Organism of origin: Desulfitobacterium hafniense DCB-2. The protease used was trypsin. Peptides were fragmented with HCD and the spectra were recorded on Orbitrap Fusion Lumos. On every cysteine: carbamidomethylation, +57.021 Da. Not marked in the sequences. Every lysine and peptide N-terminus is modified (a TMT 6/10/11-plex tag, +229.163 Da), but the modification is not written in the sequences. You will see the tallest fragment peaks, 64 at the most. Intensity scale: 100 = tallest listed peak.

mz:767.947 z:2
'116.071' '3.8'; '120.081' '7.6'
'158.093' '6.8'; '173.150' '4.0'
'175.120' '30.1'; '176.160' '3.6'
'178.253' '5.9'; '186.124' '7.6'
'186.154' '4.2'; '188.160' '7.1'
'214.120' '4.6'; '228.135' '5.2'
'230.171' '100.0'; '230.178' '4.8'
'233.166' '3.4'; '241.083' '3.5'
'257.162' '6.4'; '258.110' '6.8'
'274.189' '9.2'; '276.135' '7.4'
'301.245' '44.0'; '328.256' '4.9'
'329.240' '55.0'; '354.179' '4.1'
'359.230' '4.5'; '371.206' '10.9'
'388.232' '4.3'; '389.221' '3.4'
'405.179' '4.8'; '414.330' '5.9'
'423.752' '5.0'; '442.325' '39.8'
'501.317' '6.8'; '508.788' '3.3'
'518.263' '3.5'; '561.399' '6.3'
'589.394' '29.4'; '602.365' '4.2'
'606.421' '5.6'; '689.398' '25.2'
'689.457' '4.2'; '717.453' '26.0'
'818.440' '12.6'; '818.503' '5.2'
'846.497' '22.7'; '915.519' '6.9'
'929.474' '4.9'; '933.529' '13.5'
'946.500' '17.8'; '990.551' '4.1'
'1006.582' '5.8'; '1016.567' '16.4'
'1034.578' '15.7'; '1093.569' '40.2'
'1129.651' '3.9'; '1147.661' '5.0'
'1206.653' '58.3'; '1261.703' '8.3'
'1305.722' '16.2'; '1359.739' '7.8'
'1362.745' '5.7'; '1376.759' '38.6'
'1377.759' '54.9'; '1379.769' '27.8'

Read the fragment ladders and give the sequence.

Precursor neutral mass is 1533.879 Da (m/z 767.947, charge state 2+).

y series read C-terminus first; origin at water plus a proton (19.018):
y1 175.120: +156.102 = R
y2 274.189: +99.069 = V
y3 388.232: +114.043 = N
y4 501.317: +113.085 = L/I
y5 602.365: +101.048 = T
y6 689.398: +87.033 = S
y7 818.440: +129.042 = E
y8 946.500: +128.060 = Q
y9 1093.569: +147.069 = F
y10 1206.653: +113.084 = L/I
The gap from the last y ion to the whole peptide (MH+) is 328.23, which corresponds to V with the terminal +229.16

b series, read from the N-terminus, starting from a proton (1.007):
b1 329.240: +328.233 = V with the terminal +229.16
b2 442.325: +113.085 = L/I
b3 589.394: +147.069 = F
b4 717.453: +128.059 = Q
b5 846.497: +129.044 = E
b6 933.529: +87.032 = S
b7 1034.578: +101.049 = T
b8 1147.661: +113.083 = L/I
b9 1261.703: +114.042 = N
MH+ minus water minus the last b ion: 255.17 = a gap (could be R + V, in either order)

Calculated mass 1533.872 Da; matched peptide VLFQESTLNVR. Note that the steps do not separate L from I.

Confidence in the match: confident, 99%
Explained peaks: 175.120: y1, 274.189: y2, 388.232: y3, 501.317: y4, 602.365: y5, 689.398: y6, 818.440: y7, 946.500: y8, 1093.569: y9, 1206.653: y10, 329.240: b1, 442.325: b2, 589.394: b3, 717.453: b4, 846.497: b5, 933.529: b6, 1034.578: b7, 1147.661: b8, 1261.703: b9, 158.093: y1-17, 257.162: y2-17, 371.206: y3-17, 929.474: y8-17, 915.519: b6-18, 1016.567: b7-18, 1129.651: b8-18, 301.245: a1, 414.330: a2, 561.399: a3, 689.457: a4, 818.503: a5, 1006.582: a7, 186.124: internal-NV-28, 214.120: internal-NV, 228.135: internal-LN, 258.110: internal-QE, 276.135: internal-FQ, 389.221: internal-LFQ, 405.179: internal-FQE, 518.263: internal-LFQE, 120.081: Imm-F, 230.171: intact tag